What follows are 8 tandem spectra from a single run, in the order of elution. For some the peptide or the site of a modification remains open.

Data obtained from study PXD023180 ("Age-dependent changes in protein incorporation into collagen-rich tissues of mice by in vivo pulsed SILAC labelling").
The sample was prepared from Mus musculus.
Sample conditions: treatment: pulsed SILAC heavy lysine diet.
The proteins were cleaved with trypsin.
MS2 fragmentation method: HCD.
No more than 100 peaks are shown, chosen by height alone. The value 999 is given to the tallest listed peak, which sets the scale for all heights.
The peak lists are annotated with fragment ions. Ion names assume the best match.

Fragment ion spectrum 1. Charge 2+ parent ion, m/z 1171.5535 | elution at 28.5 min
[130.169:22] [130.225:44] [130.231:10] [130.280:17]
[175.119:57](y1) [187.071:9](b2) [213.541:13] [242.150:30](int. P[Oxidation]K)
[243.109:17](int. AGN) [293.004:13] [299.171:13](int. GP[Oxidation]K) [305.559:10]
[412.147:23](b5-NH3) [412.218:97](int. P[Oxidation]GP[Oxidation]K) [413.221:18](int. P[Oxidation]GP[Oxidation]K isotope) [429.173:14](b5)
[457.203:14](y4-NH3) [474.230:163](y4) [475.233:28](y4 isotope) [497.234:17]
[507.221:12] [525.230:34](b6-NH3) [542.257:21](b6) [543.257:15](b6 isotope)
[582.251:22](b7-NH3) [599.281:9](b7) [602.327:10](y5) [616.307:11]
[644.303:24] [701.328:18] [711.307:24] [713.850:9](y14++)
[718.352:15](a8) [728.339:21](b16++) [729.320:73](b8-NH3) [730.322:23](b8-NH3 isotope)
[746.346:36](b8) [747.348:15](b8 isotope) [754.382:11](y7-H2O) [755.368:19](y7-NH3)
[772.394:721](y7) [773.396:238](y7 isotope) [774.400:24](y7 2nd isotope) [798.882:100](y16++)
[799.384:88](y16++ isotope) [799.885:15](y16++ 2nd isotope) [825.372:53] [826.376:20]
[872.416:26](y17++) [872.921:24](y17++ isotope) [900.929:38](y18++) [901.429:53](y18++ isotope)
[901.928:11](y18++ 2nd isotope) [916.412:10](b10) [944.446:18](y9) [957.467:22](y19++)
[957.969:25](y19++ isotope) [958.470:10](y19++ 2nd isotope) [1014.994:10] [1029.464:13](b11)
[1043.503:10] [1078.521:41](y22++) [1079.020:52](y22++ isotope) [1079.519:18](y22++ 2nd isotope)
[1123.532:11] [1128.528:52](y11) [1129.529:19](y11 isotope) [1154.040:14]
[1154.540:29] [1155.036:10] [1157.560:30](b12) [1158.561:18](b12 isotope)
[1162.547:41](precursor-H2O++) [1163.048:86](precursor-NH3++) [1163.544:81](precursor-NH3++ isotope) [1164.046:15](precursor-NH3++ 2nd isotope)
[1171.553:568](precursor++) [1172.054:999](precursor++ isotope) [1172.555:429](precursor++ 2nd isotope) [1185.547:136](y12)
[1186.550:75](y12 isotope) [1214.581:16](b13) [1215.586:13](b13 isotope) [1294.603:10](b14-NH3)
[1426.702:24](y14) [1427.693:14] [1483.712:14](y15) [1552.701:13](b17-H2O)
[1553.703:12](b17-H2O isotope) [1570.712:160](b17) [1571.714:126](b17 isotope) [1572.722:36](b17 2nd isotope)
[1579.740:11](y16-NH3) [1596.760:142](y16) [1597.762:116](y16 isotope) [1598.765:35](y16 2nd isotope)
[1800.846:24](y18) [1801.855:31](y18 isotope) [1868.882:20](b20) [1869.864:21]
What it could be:
1. GEAGNIGFP[Oxidation]GP[Oxidation]KGPSGDP[Oxidation]GKP[Oxidation]GER (confidence 0.75)
Measured neutral mass: 2341.092 Da

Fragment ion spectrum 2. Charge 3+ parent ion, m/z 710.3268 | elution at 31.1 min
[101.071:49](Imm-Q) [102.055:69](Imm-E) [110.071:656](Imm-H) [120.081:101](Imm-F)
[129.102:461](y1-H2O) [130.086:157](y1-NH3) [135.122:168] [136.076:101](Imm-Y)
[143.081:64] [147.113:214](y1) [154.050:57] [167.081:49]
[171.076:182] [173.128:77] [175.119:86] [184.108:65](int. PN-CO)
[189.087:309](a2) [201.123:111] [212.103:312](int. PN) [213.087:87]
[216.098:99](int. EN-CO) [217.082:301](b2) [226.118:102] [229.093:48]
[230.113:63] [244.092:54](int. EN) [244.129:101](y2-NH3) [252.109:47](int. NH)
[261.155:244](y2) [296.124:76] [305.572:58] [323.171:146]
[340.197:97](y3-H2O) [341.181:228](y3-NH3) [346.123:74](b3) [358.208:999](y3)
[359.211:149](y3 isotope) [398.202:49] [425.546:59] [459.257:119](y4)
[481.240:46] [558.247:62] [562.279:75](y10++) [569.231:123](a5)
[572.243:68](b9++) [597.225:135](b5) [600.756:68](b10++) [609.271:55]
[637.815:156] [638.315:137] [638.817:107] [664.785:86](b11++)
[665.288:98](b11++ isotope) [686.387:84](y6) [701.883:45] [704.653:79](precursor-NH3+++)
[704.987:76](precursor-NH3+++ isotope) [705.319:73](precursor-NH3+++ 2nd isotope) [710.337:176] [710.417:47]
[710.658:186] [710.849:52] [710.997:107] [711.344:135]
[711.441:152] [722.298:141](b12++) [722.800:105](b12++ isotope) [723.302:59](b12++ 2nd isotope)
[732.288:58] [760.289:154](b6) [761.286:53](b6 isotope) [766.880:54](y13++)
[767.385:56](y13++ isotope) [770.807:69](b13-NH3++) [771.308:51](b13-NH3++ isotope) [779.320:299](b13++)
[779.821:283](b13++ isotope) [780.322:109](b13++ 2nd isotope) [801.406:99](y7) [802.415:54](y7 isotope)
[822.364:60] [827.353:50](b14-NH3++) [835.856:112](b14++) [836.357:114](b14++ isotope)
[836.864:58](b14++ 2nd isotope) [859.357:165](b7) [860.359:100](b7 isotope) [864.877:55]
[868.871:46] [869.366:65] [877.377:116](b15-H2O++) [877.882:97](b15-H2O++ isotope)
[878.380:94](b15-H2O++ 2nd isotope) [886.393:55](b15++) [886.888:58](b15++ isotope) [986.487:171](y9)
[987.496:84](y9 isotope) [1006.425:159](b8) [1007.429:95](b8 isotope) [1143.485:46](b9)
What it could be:
1. SEENHYVFHGQN[Deamidated]NLTPNK (confidence 0.98)
Backbone bonds with an ion: 15 of 17; From protein: Matrix extracellular phosphoglycoprotein (Mepe, Q8K4L6); Protein positions: 382-399; Measured neutral mass: 2127.959 Da

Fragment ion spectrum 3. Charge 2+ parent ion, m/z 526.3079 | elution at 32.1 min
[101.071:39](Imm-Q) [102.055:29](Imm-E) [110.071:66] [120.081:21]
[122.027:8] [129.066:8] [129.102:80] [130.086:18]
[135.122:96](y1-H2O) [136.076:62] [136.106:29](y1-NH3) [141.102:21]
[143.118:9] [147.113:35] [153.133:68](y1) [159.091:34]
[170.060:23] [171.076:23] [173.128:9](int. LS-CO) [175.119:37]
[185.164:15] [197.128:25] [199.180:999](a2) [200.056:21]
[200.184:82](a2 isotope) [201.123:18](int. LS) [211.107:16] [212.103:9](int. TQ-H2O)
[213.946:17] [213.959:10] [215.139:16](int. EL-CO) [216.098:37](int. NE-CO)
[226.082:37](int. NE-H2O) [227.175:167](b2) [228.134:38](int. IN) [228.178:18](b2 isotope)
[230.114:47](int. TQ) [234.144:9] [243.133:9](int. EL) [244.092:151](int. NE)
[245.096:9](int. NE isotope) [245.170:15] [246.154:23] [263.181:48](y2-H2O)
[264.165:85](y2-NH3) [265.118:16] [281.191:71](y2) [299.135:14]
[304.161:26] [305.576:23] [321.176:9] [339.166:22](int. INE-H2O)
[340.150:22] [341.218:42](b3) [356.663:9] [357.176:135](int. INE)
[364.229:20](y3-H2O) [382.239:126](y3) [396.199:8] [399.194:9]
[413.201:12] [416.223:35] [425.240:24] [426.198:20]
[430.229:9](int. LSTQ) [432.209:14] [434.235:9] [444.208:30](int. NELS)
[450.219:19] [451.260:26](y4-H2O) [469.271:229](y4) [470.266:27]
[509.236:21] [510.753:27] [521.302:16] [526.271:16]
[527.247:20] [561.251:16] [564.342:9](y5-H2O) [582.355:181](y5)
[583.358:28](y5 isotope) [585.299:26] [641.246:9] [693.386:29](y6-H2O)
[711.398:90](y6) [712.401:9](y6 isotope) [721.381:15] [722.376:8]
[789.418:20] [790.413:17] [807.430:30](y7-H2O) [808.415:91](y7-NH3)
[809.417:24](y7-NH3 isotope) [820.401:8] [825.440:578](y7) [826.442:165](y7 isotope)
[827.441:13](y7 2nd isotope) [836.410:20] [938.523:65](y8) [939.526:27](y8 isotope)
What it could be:
1. LINELSTQK[Label:13C(6)] (confidence 0.99)
Backbone bonds with an ion: 8 of 8; From protein: Myosin-4 (Myh4, Q5SX39); Protein positions: 1273-1281; Measured neutral mass: 1050.601 Da

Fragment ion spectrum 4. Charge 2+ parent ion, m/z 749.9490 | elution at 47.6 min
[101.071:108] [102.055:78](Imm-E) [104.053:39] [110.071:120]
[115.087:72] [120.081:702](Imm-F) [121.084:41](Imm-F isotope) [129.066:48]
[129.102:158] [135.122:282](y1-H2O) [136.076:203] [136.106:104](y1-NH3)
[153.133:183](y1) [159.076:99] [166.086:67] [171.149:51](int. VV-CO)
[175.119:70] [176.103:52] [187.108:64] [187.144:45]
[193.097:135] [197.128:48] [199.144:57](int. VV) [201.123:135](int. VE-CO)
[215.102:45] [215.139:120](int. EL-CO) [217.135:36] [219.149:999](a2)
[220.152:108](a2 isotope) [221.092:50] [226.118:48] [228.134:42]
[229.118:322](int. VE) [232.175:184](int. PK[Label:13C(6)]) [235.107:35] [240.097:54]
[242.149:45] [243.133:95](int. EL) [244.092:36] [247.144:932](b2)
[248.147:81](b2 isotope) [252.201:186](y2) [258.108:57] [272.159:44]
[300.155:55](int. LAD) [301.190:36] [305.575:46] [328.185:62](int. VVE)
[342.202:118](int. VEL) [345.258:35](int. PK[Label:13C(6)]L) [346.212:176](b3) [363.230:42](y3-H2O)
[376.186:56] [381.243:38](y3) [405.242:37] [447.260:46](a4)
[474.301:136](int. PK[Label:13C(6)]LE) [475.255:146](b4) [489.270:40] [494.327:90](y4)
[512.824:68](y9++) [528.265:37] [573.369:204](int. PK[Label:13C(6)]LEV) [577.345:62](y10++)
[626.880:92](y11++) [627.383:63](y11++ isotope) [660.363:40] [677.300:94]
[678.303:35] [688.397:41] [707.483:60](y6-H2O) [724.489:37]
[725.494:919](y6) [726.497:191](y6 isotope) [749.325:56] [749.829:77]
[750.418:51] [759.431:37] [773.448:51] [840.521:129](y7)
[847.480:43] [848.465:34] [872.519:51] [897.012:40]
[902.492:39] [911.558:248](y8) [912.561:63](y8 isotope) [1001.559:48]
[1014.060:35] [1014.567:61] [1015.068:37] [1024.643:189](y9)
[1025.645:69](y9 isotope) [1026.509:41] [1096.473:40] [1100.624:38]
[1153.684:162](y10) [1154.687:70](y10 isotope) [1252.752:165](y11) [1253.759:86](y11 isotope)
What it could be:
1. FVVELADPK[Label:13C(6)]LEVK[Label:13C(6)] (confidence 0.99)
Backbone bonds with an ion: 10 of 12; From protein: Myosin-binding protein C, slow-type (Mybpc1, A0A571BEN1); Protein positions: 259-271; Measured neutral mass: 1497.883 Da

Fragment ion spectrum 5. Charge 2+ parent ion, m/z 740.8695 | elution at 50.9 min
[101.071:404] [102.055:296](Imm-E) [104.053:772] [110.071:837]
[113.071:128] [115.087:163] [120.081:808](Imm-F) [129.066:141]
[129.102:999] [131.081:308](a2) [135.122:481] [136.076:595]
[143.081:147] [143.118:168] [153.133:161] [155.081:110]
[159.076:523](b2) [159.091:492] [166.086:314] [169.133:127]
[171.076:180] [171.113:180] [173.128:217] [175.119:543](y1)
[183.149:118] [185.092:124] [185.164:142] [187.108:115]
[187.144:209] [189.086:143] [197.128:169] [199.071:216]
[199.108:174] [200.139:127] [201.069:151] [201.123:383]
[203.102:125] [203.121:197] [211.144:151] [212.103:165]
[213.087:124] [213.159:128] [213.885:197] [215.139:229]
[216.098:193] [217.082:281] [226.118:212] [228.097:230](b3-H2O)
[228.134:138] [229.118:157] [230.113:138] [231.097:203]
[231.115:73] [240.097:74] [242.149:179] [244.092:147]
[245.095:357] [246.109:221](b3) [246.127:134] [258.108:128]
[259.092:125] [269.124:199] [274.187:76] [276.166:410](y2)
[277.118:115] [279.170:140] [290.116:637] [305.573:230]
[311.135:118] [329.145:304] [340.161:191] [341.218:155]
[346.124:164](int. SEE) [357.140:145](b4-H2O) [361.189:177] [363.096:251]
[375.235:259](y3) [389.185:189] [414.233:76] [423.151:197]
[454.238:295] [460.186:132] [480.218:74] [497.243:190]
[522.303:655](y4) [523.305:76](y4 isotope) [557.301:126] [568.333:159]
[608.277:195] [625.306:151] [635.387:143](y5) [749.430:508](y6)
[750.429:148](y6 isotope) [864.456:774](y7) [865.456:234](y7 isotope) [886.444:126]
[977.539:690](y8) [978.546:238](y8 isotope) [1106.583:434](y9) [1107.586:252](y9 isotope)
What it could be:
1. TGSEELDNIFVTR (confidence 0.99)
Backbone bonds with an ion: 11 of 12; From protein: Glycogen debranching enzyme (Agl, F8VPN4); Protein positions: 558-570; Measured neutral mass: 1479.724 Da

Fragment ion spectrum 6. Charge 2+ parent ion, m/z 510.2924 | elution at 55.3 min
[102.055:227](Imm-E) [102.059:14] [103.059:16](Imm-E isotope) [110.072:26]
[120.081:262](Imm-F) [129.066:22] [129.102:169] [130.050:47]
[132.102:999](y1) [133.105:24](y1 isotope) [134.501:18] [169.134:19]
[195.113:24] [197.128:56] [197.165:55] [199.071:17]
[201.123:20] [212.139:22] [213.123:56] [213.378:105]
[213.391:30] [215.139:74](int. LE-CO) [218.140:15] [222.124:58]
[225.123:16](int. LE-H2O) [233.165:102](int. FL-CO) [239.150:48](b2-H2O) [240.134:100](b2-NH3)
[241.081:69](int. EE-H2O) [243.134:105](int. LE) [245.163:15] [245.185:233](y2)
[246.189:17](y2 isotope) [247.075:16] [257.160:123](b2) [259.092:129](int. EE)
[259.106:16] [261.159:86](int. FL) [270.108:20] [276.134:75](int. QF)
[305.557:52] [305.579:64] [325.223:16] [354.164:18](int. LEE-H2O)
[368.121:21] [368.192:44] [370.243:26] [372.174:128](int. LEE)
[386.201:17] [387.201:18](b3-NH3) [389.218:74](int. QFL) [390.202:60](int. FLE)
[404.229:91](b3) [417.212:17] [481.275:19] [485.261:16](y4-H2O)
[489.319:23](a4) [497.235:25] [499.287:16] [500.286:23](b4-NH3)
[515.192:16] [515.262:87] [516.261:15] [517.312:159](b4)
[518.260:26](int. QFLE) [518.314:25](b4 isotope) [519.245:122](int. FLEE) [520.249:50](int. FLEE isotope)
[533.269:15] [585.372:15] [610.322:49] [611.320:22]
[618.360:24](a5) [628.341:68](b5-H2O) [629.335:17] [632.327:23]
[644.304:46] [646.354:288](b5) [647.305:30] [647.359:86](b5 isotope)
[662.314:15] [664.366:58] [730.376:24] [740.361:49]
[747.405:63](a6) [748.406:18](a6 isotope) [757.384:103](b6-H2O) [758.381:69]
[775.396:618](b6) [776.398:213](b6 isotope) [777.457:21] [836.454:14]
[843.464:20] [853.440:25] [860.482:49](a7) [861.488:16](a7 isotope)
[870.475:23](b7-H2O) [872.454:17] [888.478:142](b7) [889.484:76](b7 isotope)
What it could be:
1. KQFLEELL (confidence 0.99)
Backbone bonds with an ion: 6 of 7; Measured neutral mass: 1018.570 Da

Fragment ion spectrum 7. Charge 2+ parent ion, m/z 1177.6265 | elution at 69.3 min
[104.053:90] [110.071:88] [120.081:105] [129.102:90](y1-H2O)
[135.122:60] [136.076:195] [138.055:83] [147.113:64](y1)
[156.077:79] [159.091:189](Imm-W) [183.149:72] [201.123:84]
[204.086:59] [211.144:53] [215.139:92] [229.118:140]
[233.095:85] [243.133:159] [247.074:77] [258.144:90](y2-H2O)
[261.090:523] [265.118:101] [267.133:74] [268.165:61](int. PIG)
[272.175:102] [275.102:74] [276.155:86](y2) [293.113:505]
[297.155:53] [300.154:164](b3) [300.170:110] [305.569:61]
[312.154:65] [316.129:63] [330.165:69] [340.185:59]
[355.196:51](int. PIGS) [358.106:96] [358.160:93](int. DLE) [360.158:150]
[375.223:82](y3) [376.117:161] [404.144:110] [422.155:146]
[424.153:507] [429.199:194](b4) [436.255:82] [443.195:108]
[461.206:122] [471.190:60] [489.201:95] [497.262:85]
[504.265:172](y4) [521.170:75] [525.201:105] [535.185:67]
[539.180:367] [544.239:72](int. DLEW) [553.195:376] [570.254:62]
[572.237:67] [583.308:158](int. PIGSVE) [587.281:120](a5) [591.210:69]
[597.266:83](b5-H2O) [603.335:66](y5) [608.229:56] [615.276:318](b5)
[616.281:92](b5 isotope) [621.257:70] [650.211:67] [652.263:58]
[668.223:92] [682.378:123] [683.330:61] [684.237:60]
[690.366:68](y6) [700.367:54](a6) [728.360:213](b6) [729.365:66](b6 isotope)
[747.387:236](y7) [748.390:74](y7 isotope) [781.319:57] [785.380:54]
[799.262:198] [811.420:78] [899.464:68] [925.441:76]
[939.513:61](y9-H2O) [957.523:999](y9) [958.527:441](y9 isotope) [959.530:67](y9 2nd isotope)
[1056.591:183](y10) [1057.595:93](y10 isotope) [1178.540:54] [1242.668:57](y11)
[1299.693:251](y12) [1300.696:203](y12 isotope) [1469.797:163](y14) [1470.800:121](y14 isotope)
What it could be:
1. ADLEWLRGIGWVPIGSVEVEK picked at isotope +1 (confidence 0.99)
Backbone bonds with an ion: 16 of 20; From protein: Nebulin (Neb, A0A571BF58); Protein positions: 3867-3887; Measured neutral mass: 2353.238 Da (M+1 peak)

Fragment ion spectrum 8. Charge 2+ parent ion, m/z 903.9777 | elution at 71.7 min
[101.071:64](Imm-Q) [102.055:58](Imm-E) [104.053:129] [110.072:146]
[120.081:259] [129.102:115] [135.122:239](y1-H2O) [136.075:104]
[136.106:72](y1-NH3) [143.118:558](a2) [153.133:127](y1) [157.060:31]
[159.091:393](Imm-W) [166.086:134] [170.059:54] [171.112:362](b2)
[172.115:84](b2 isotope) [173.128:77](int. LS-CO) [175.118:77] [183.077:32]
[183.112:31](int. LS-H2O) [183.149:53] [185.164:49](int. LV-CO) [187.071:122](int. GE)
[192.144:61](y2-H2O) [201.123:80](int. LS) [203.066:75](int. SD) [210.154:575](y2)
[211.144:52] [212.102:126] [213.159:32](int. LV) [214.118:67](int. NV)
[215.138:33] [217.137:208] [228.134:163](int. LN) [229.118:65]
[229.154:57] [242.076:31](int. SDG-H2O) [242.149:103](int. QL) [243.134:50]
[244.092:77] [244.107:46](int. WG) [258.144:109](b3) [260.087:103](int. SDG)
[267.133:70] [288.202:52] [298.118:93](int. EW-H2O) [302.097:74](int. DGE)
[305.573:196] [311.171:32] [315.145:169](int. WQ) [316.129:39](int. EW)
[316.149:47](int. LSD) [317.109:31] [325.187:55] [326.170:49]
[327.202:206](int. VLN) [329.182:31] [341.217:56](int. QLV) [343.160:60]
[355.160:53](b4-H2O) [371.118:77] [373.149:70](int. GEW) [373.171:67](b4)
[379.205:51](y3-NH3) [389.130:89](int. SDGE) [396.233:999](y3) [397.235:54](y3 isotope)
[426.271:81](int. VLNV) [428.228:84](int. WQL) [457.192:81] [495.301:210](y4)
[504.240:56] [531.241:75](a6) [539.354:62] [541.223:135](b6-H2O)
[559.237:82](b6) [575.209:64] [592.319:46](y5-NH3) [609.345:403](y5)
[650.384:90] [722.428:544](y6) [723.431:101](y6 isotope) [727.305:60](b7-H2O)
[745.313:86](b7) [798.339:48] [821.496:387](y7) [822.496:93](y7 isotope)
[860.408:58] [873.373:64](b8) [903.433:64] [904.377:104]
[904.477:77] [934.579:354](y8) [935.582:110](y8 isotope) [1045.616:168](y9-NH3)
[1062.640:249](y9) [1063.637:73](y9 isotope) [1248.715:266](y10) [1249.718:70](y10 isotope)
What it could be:
1. GLSDGEWQLVLNVWGK[Label:13C(6)] (confidence 0.99)
Backbone bonds with an ion: 13 of 15; From protein: Myoglobin (Mb, P04247); Protein positions: 2-17; Measured neutral mass: 1805.941 Da